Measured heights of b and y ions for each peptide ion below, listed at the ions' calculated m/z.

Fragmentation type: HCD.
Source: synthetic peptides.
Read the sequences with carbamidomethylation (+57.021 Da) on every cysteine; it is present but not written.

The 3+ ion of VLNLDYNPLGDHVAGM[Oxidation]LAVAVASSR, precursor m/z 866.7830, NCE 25
175.119 6 y1
213.160 21 b2
327.203 27 b3
420.220 8 y4
555.314 7 b5
590.326 18 y6
689.394 7 y7
692.872 6 y14++
718.377 6 b6
760.431 7 y8
761.388 8 b14++
778.896 11 y16++
883.965 76 y18++
940.986 47 y19++
1022.518 68 y20++
1040.530 8 b20++
1080.031 100 y21++
1136.573 47 y22++
1148.609 8 y12
1193.595 95 y23++

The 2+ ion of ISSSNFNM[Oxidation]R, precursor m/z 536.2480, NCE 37
175.119 40 y1
201.123 68 b2
322.154 18 y2
436.190 58 y7++
436.197 58 y3
583.266 65 y4
697.309 41 y5
784.341 46 y6
871.373 79 y7
958.405 100 y8

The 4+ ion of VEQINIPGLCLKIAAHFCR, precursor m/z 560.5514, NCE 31
175.119 3 y1
229.118 16 b2
310.142 3 y4++
335.150 1 y2
345.661 1 y5++
357.177 16 b3
381.179 1 y6++
425.886 1 y10+++
437.721 2 y7++
463.581 1 y11+++
470.261 2 b4
482.218 6 y3
482.588 2 y12+++
501.769 2 y8++
514.939 69 y13+++
552.634 4 y14+++
558.311 3 y9++
584.304 3 b5
619.277 6 y4
638.326 7 y10++
690.314 6 y5
694.868 4 y11++
697.388 2 b6
723.379 12 y12++
761.351 10 y6
771.905 100 y13++
828.447 5 y14++
874.435 10 y7
885.469 6 y15++
1002.530 5 y8
1115.614 1 y9
1275.645 1 y10

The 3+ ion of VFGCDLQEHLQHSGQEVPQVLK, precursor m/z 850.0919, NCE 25
147.113 7 y1
247.144 23 b2
260.197 11 y2
304.166 5 b3
359.265 2 y3
464.196 3 b4
579.223 6 b5
584.377 29 y5
611.333 18 y11++
664.309 3 b11++
675.362 6 y12++
683.445 6 y6
692.307 4 b6
731.904 10 y13++
732.838 14 b12++
776.354 12 b13++
800.434 16 y14++
804.865 2 b14++
812.488 7 y7
820.366 2 b7
864.955 19 y15++
868.894 9 b15++
928.984 16 y16++
933.415 10 b16++
940.546 2 y8
949.408 3 b8
982.950 27 b17++
985.526 16 y17++
997.568 10 y9
1031.476 1 b18++
1043.040 20 y18++
1084.600 15 y10
1086.467 2 b9
1095.505 8 b19++
1123.055 10 y19++
1145.039 10 b20++
1151.566 100 y20++
1199.551 3 b10
1201.582 5 b21++
1221.659 5 y11
1225.100 6 y21++
1327.610 5 b11
1349.717 2 y12

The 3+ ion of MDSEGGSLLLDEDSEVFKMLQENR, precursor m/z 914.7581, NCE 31
175.119 32 y1
247.075 92 b2
289.162 38 y2
334.107 46 b3
418.204 23 y3
463.149 11 b4
546.263 42 y4
577.192 5 b6
582.813 5 y9++
659.347 55 y5
690.851 24 y11++
748.364 19 y12++
777.308 6 b8
790.388 88 y6
812.885 38 y13++
870.399 70 y14++
918.483 57 y7
926.941 83 y15++
983.483 92 y16++
1040.025 39 y17++
1065.551 100 y8
1083.541 28 y18++
1112.052 21 y19++
1140.562 65 y20++
1164.619 42 y9
1205.084 9 y21++
1248.600 23 y22++
1293.662 19 y10
1306.113 8 y23++
1380.694 36 y11
1495.721 15 y12
1624.764 12 y13
1739.791 31 y14
1852.875 14 y15
1965.959 5 y16